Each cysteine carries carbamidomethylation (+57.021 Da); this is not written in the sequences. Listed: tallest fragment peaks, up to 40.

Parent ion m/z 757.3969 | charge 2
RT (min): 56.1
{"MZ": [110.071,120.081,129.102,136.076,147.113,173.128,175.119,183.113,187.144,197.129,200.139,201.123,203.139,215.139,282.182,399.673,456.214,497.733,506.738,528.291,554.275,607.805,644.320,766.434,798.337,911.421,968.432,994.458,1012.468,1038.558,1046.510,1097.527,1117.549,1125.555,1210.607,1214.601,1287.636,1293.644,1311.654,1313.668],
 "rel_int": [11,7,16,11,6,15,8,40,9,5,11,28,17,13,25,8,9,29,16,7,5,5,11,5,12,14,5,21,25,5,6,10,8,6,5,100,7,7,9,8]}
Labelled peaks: 203.139 = y2 | 1046.510 = y9 | 1117.549 = y10 | 1214.601 = y11 | 607.805 = y11++ | 1313.668 = y12 | 201.123 = b2 | 1097.527 = b10 | 1210.607 = b11 | 1311.654 = b12 | 183.113 = b2-H2O | 282.182 = b3-H2O | 1293.644 = b12-H2O | 173.128 = a2 | 187.144 = int(LT-CO) | 197.129 = int(VP) | 215.139 = int(LT)
Matches:
1. VTVPAQDRDDLTLA (confident)
Molecular formula: C64H108N18O24
Monoisotopic mass: 1512.7784 Da
Backbone bonds with an ion: 7 of 13
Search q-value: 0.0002
Residues whose order the peaks leave open: V1-T2, Q6-D10, L13-A14

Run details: Protease for the digest: trypsin. Spectra from Orbitrap Exploris 480, fragmentation method HCD.